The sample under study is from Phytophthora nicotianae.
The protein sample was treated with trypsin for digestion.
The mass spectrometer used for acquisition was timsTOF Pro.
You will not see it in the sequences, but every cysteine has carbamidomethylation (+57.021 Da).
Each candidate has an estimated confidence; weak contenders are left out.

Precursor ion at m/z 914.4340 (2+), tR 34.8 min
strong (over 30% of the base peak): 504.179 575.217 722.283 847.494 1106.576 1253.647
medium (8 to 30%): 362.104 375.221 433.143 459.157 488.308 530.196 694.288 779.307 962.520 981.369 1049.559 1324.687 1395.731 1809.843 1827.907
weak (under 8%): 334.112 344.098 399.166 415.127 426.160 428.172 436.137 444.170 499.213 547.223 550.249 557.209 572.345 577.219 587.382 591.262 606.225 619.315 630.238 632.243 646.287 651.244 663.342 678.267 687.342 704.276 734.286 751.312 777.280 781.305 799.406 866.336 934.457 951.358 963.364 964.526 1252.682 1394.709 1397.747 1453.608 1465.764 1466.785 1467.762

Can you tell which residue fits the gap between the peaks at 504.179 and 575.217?
The gap amounts to 71.038; the matching residue is alanine (A) at residue mass 71.037.

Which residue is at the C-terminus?
K = lysine.

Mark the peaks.
334.112 [a3], 344.098 [b3-H2O], 362.104 [b3], 375.221 [y3], 415.127 [b4-H2O], 433.143 [b4], 488.308 [y4], 504.179 [b5], 547.223 [a6], 557.209 [b6-H2O], 572.345 [internal-PYVIV], 575.217 [b6], 587.382 [y5], 694.288 [a7], 704.276 [b7-H2O], 722.283 [b7], 751.312 [a8], 779.307 [b8], 799.406 [y15(2+)], 847.494 [y7], 866.336 [b9], 962.520 [y8], 963.364 [b10-H2O], 981.369 [b10], 1049.559 [y9], 1106.576 [y10], 1253.647 [y11], 1324.687 [y12], 1395.731 [y13], 1466.785 [y14]

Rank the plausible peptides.
DDMAAAFGSN[+0.9840]PYVIVEK
Chance of being right: 99%

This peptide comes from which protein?
Uncharacterized protein (AM587_10004340, A0A0W8CW84), residues 1228 to 1244; number of other genes with the same peptide: 4.